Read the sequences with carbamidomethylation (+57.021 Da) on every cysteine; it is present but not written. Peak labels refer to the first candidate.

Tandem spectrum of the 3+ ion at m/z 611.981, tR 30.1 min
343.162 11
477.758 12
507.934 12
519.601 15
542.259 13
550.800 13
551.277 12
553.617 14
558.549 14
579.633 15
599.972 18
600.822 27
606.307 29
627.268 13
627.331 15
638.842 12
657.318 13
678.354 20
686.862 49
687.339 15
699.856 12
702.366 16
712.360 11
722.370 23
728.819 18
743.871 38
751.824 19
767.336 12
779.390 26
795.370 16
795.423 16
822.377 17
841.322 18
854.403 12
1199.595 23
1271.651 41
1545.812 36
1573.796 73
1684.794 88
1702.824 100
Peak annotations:
* 702.366 = b6
* 551.277 = b9^2+
* 600.822 = b10^2+
* 1271.651 = b11
* 686.862 = b12^2+
* 743.871 = b13^2+
* 1573.796 = b14
* 1702.824 = b15
* 477.758 = b8-18^2+
* 627.331 = b11-18^2+
* 678.354 = b12-17^2+
* 1684.794 = b15-18
* 606.307 = prec-17^3+
Match: TKTEELNREVATNSEL (confidence 99%)
Intensity explained: 54%
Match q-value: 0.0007
Species: Homo sapiens

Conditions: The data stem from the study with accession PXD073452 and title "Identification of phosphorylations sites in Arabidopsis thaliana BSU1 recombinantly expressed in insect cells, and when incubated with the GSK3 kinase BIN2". Derived from Arabidopsis thaliana. Proteins were subjected to digestion with chymotrypsin.